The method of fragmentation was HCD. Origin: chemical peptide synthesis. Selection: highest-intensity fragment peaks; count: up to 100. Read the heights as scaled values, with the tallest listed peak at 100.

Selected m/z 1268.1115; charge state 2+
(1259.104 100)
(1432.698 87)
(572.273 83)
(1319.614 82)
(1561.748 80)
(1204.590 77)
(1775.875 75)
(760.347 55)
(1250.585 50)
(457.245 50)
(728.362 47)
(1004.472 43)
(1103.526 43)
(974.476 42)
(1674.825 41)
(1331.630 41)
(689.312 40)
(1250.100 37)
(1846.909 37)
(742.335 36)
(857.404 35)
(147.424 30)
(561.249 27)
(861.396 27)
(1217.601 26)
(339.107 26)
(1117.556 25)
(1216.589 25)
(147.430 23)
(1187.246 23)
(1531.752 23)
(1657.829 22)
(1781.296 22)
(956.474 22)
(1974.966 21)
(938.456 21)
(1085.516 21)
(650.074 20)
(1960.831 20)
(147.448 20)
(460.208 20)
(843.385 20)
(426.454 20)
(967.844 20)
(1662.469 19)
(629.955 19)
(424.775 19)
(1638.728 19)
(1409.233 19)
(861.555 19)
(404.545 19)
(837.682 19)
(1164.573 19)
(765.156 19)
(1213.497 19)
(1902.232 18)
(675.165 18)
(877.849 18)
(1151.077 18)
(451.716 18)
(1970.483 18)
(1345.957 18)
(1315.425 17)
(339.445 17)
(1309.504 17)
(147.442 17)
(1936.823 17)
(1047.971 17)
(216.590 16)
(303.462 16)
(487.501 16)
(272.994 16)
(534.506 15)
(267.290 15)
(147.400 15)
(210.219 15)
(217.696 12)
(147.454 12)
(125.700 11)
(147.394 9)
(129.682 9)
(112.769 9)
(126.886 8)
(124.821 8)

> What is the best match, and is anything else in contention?
TPSSSTQATLEIDSLFEGVDFYK (98%)

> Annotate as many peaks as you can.
457.245 [y3] | 460.208 [b5] | 561.249 [b6] | 572.273 [y4] | 689.312 [b7] | 728.362 [y6] | 742.335 [b8-H2O] | 760.347 [b8] | 843.385 [b9-H2O] | 857.404 [y7] | 861.396 [b9] | 956.474 [b10-H2O] | 974.476 [b10] | 1004.472 [y8] | 1085.516 [b11-H2O] | 1103.526 [b11] | 1117.556 [y9] | 1204.590 [y10] | 1259.104 [precursor-H2O++] | 1319.614 [y11] | 1331.630 [b13] | 1432.698 [y12] | 1531.752 [b15] | 1561.748 [y13] | 1674.825 [y14] | 1775.875 [y15] | 1846.909 [y16] | 1974.966 [y17]